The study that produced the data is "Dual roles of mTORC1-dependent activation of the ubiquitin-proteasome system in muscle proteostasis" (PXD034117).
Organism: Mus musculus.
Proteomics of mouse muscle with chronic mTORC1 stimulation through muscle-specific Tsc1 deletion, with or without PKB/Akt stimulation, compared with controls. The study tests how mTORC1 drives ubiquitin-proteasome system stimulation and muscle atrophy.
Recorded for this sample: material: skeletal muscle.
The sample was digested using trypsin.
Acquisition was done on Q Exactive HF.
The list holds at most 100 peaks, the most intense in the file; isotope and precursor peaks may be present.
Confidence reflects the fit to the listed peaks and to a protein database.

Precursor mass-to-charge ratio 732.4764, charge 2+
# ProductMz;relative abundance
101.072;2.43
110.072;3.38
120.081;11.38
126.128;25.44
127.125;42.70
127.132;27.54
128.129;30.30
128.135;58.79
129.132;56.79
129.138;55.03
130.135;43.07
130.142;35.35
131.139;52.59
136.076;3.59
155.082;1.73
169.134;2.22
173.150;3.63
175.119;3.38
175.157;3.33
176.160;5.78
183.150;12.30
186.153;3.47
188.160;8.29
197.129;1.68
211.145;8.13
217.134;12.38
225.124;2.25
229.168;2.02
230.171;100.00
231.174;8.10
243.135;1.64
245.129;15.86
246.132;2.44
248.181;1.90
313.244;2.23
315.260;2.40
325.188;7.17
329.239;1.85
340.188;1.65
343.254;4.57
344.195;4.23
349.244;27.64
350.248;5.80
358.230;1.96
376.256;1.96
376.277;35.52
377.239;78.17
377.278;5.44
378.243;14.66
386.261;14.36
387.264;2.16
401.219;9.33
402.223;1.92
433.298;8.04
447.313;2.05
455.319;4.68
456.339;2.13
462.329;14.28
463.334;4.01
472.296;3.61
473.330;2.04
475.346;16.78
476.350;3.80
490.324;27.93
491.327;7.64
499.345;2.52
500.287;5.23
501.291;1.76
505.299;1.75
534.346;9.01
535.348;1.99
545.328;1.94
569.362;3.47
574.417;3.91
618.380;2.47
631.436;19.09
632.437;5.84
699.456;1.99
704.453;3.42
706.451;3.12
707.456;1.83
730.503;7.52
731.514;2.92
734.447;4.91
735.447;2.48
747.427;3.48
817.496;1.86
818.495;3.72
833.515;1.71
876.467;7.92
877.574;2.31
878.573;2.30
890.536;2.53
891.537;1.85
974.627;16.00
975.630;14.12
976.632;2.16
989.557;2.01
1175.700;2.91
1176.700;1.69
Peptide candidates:
* [TMT6plex]-FIPFVGVVK[TMT6plex]: confident
PTMs: a TMT 6/10/11-plex tag on the N-terminus and a TMT 6/10/11-plex tag on K9; Formula: C68[13C]8H120N12[15N]2O14; Calculated monoisotopic mass: 1462.9318 Da; Mass error: +4.4 ppm; Explained intensity: 85%; Bond coverage: 8 of 8; Neutral mass: 1462.938 Da; Order not fixed by the main ion series: none
Peak assignments: 376.277 is y1; 475.346 is y2; 574.417 is y3; 631.436 is y4; 730.503 is y5; 877.574 is y6; 974.627 is y7; 377.239 is b1; 490.324 is b2; 734.447 is b4; 833.515 is b5; 890.536 is b6; 569.362 is b3-18; 349.244 is a1; 462.329 is a2; 706.451 is a4; 183.150 is internal-IP-28; 211.145 is internal-IP; 217.134 is internal-PF-28; 245.129 is internal-PF; 344.195 is internal-PFV; 401.219 is internal-PFVG; 500.287 is internal-PFVGV; 120.081 is immonium F; 230.171 is whole tag; 126.128 is reporter; 127.125 is reporter; 127.132 is reporter; 128.129 is reporter; 128.135 is reporter; 129.132 is reporter; 129.138 is reporter; 130.135 is reporter; 130.142 is reporter; 131.139 is reporter; 231.174 is whole tag iso1; 246.132 is internal-PF iso1; 350.248 is a1 iso1; 377.278 is y1 iso1; 378.243 is b1 iso1; 402.223 is internal-PFVG iso1; 463.334 is a2 iso1; 476.350 is y2 iso1; 491.327 is b2 iso1; 501.291 is internal-PFVGV iso1; 632.437 is y4 iso1; 707.456 is a4 iso1; 735.447 is b4 iso1; 878.573 is y6 iso1; 891.537 is b6 iso1; 975.630 is y7 iso1; 976.632 is y7 iso2